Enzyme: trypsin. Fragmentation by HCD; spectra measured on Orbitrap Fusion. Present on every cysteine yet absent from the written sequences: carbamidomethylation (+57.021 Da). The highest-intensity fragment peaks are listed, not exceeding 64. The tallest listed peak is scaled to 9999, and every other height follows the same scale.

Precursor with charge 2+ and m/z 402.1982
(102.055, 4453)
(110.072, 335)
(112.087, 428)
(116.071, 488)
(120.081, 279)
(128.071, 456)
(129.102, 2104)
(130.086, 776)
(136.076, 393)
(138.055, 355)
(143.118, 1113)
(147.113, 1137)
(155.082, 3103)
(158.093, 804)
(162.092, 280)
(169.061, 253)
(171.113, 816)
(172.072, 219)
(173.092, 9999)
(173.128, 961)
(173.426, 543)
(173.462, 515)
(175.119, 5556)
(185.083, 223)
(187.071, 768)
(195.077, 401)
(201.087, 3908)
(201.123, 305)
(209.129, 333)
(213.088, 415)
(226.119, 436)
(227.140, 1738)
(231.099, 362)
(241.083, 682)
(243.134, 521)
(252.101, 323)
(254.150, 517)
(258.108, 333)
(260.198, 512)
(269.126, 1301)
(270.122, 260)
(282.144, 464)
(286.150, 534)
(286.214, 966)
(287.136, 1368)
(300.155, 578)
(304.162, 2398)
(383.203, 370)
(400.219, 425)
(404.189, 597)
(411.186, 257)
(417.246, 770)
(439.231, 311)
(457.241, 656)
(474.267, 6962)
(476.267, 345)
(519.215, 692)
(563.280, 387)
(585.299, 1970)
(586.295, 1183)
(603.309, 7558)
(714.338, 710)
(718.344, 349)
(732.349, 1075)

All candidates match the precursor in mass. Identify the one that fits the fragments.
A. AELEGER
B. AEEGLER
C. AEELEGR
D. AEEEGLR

The answer is B, AEEGLER. Matched b and y ions: 5 for A, 7 for B, 5 for C and 5 for D.

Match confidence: high, 99%
Assignments:
173.092 a2
603.309 y5
474.267 y4
175.119 y1
102.055 imm. E
201.087 b2
304.162 y2
585.299 y5-18
287.136 y2-17
143.118 GL-28 internal
732.349 y6
171.113 GL internal
158.093 y1-17
417.246 y3
187.071 EG internal
714.338 y6-18
457.241 y4-17
300.155 EGL internal
286.150 y2-18
243.134 LE internal
282.144 EGL-18 internal
112.087 imm. R-17
400.219 y3-17
169.061 EG-18 internal